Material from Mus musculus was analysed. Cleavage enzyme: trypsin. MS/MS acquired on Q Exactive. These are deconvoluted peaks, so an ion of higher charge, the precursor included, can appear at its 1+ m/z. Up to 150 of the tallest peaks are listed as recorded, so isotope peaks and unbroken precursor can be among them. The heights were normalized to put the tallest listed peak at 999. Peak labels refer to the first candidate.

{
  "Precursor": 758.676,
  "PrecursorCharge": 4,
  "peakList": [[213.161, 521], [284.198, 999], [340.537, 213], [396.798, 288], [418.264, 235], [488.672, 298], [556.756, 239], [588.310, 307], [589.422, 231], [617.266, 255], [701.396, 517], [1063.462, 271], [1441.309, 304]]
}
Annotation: 588.310 [y5+]; 701.396 [y6+]; 213.161 [b2+]; 284.198 [b3+]
Candidates, best first:
* IVAVIGAVVDVQFDEGLPPILNALEVQGR	uncertain
Precursor neutral mass: 3030.675 Da